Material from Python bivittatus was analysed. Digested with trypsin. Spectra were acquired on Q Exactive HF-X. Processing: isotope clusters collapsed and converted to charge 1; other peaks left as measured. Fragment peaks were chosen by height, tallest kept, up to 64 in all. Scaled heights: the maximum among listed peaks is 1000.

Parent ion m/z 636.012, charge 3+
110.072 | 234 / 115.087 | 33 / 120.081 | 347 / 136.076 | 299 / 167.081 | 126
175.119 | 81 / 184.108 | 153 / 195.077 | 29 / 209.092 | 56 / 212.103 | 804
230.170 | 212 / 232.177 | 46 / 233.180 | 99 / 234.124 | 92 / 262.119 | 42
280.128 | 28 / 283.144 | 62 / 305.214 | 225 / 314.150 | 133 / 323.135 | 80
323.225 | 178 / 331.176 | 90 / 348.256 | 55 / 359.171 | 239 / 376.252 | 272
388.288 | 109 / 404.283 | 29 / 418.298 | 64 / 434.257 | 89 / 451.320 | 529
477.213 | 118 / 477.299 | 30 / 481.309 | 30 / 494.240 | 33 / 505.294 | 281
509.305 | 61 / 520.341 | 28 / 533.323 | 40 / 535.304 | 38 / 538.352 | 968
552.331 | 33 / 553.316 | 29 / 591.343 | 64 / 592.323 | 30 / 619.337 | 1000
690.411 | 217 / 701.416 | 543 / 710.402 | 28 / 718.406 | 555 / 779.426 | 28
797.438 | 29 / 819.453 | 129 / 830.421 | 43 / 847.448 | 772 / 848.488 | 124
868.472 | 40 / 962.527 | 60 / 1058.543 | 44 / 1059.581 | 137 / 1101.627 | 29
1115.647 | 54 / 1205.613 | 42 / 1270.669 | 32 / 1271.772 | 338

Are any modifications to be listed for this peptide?
Modified: yes (a TMTpro tag on the N-terminus and a TMTpro tag on K11).

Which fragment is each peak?
- 451.320: y1+
- 538.352: y2+
- 701.416: y3+
- 848.488: y4+
- 962.527: y5+
- 1059.581: y6+
- 376.252: b1+
- 505.294: b2+
- 619.337: b3+
- 718.406: b4+
- 847.448: b5+
- 1058.543: b7+
- 1205.613: b8+
- 520.341: y2-H2O+
- 1270.669: y8-NH3+
- 830.421: b5-NH3+
- 348.256: a1+
- 477.299: a2+
- 591.343: a3+
- 690.411: a4+
- 819.453: a5+
- 184.108: int(PN-CO)
- 212.103: int(PN)
- 234.124: int(NF-CO)
- 262.119: int(NF)
- 359.171: int(PNF)
- 120.081: immonium F
- 136.076: immonium Y
- 305.214: intact tag

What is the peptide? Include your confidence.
{"(tmtpro)-AENVEPNFYSK(tmtpro)": 0.99}

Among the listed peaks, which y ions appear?
y1, y2, y3, y4, y5 and y6.

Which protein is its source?
Regulator of microtubule dynamics protein 1 (RMDN1, A0A9F2WFU0), residues 256 to 266.